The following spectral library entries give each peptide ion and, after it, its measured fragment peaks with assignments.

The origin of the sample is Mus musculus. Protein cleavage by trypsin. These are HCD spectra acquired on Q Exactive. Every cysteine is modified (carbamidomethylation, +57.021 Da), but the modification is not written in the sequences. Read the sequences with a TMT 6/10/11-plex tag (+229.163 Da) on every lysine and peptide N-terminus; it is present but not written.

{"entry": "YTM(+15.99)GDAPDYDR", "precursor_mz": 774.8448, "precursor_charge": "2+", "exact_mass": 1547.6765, "peakList": [[112.087,8,"imm. R-NH3"],[116.071,8],[136.076,17,"imm. Y"],[157.108,4,"y(1)-H2O"],[158.093,14,"y(1)-NH3"],[158.118,10],[173.150,5],[175.119,100,"y(1)"],[176.160,8],[185.092,5,"internal PD-CO"],[186.076,4],[186.153,5],[188.128,3],[188.160,8],[213.087,17,"internal PD"],[230.170,84,"tag ion"],[273.120,8,"y(2)-NH3"],[279.098,5,"internal DY"],[284.125,5,"internal DAP"],[343.209,32],[365.239,26,"a(1)"],[393.234,35,"b(1)"],[410.260,7],[436.151,7],[436.183,5,"y(3)-NH3"],[450.254,5],[453.210,85,"y(3)"],[458.235,5],[466.287,14,"a(2)"],[488.297,14],[491.180,6,"internal PDYD"],[494.282,16,"b(2)"],[496.183,9],[551.210,7,"y(4)-NH3"],[568.238,5,"y(4)"],[577.320,6,"b(3)-CH4SO"],[583.260,5],[586.234,6],[603.310,8],[613.278,8],[622.285,11],[634.264,9],[634.340,5,"b(4)-CH4SO"],[665.289,8,"y(5)"],[677.384,7],[732.446,6],[736.326,69,"y(6)"],[742.846,31,"precursor-CH4SO²⁺"],[748.384,17],[749.367,72,"b(5)-CH4SO"],[758.424,5],[803.357,6],[813.364,8,"b(5)"],[820.406,15,"b(6)-CH4SO"],[863.411,8],[908.377,6,"y(8)"],[965.396,14],[1032.484,18,"b(8)-CH4SO"],[1092.461,5,"y(10)-CH4SO"],[1311.575,5],[1326.559,4],[1327.557,6],[1328.559,7],[1329.569,10]]}
Chance of being right: 99%

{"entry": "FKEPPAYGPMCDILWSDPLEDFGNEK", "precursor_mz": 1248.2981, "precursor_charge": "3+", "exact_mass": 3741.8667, "peakList": [[120.081,8,"imm. F"],[153.102,11],[155.082,6,"internal GP"],[159.092,16,"imm. W"],[183.149,21,"internal PL-CO"],[188.160,8],[201.106,12,"internal PM-CO"],[211.144,12,"internal PL"],[229.101,12,"internal PM"],[230.170,98,"tag ion"],[276.065,17,"internal CD"],[340.186,8,"internal PLE"],[376.276,65,"y(1)"],[377.239,13,"b(1)"],[389.126,8],[389.153,9],[418.276,12],[432.273,21,"b(3)²⁺"],[455.214,9,"internal DPLE"],[458.807,7],[480.799,27,"b(4)²⁺"],[487.307,11,"y(2)-H2O"],[504.158,26,"internal PMCD"],[505.319,19,"y(2)"],[515.329,10],[529.326,8,"b(5)²⁺"],[550.849,17],[561.180,14],[564.844,34,"b(6)²⁺"],[619.362,15,"y(3)"],[632.379,21],[639.331,8,"y(9)²⁺"],[646.377,28,"b(7)²⁺"],[667.360,9],[674.887,56,"b(8)²⁺"],[676.383,46,"y(4)"],[702.876,20],[706.501,8,"a(2)"],[723.412,8,"b(9)²⁺"],[734.496,28,"b(2)"],[788.932,11,"b(10)²⁺"],[801.109,6],[823.450,50,"y(5)"],[835.546,23,"a(3)"],[855.452,6],[863.539,89,"b(3)"],[868.948,6,"b(11)²⁺"],[881.462,6],[925.959,6],[926.463,100,"b(12)²⁺"],[938.478,30,"y(6)"],[960.591,9,"b(4)"],[969.007,7],[983.004,20,"b(13)²⁺"],[989.386,20],[1040.046,9],[1067.520,11,"y(7)"],[1100.690,9,"a(6)"],[1128.681,21,"b(6)"],[1263.754,8,"a(7)"],[1277.658,40,"y(9)"],[1291.744,20,"b(7)"],[1348.768,16,"b(8)"],[1479.711,6,"y(11)"]]}
Chance of being right: 99%